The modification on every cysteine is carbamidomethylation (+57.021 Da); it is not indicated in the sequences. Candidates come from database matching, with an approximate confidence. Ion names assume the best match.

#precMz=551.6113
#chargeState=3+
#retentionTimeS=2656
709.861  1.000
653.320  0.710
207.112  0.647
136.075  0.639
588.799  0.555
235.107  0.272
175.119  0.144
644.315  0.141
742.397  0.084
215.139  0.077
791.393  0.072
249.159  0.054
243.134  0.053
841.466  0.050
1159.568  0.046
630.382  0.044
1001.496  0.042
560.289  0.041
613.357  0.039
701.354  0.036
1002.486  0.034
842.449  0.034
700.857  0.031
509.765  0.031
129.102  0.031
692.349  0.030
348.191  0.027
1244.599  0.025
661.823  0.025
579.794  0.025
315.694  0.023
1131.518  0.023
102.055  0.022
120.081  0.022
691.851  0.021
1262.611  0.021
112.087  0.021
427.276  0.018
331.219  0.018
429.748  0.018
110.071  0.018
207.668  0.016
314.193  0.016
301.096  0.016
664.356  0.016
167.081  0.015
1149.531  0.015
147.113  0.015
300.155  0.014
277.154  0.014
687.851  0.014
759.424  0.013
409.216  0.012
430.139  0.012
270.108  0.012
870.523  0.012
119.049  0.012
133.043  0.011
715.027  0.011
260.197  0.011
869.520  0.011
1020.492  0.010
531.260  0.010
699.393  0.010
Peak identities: y1 at 175.119; y2 at 331.219; y4 at 630.382; y4 2+ at 315.694; y5 at 759.424; y6 2+ at 429.748; y7 2+ at 509.765; y8 2+ at 560.289; y9 2+ at 588.799; y10 2+ at 653.320; y11 2+ at 709.861; y12 2+ at 791.393; b2 at 235.107; b3 at 348.191; y2-NH3 at 314.193; y3-NH3 at 427.276; y4-NH3 at 613.357; y5-NH3 at 742.397; y6-NH3 at 841.466; y7-NH3 at 1001.496; y9-NH3 at 1159.568; y9-H2O 2+ at 579.794; y10-H2O 2+ at 644.315; y11-H2O 2+ at 700.857; y11-NH3 2+ at 701.354; a2 at 207.112; internal LE-CO at 215.139; internal LE at 243.134; internal YL-CO at 249.159; internal YL at 277.154; internal LEG at 300.155; imm. E at 102.055; imm. R-NH3 at 112.087; imm. C(cam) at 133.043; imm. Y at 136.075
Best candidate: AYLEGTCVEWLRR (0.99)
Chemical formula: C73H113N21O21S
Calculated monoisotopic mass: 1651.8141 Da
Protein match: HLA class I histocompatibility antigen, C alpha chain (HLA-C, P10321)
Protein positions: 182-194
Precursor neutral mass: 1651.812 Da
Order not shown by the fragments: W10-L11

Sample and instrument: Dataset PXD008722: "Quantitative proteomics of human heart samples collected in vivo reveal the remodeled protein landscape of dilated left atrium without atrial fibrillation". This one is from Homo sapiens. Recorded for this sample: material: right atrium biopsy; clinical group: mitral valve regurgitation; fraction: 3. The protease here was trypsin. Instrument and fragmentation method: Q Exactive, HCD.